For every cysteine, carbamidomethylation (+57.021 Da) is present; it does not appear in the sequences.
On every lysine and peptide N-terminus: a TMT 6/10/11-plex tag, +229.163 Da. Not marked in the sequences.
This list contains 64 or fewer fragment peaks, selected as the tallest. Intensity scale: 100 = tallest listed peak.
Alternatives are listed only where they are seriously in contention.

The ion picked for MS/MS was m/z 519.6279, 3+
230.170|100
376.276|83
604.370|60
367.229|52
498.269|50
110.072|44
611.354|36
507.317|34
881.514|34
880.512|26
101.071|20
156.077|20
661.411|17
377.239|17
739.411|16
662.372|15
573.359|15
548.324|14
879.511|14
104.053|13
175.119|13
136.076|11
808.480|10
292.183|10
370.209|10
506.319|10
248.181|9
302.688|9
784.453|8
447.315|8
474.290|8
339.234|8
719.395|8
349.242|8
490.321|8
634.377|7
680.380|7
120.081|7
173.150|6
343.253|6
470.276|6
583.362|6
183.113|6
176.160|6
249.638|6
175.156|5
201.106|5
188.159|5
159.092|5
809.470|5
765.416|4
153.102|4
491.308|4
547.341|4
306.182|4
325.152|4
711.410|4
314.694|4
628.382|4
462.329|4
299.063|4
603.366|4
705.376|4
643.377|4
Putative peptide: HMLQVDPMK - 0.99
Elemental formula: C63[13C]8H119N15[15N]2O17S2
Calculated monoisotopic mass: 1555.8620 Da
Precursor mass error: -0.1 ppm
Share of listed intensity explained: 59%
Bonds covered: 8 of 8
Protein match: 5'-AMP-activated protein kinase catalytic subunit alpha-1 (PRKAA1, Q13131)
Residues: 258-266
Species: Homo sapiens
Measured neutral mass: 1555.862 Da
Order taken from the database: none
Labelled peaks: imm. Q at 101.071, imm. M at 104.053, imm. H at 110.072, tag ion at 230.170, b(2)++ at 249.638, y(3)++ at 302.688, b(3)++ at 306.182, a(1) at 339.234, b(1) at 367.229, b(4)++ at 370.209, y(1) at 376.276, a(2) at 470.276, b(2) at 498.269, y(2) at 507.317, a(3) at 583.362, y(3) at 604.370, b(3) at 611.354, y(4) at 719.395, b(4) at 739.411

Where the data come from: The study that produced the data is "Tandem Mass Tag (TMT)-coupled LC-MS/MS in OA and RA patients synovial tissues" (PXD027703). The biological source of the sample is Homo sapiens. Sample conditions: run type: fraction series; material: synovial tissue; mixed groups: rheumatoid arthritis pools and osteoarthritis pools; extract: high pH reversed-phase peptide fraction. Cleaved with trypsin. Peptides were fragmented with HCD and the spectra were recorded on Q Exactive.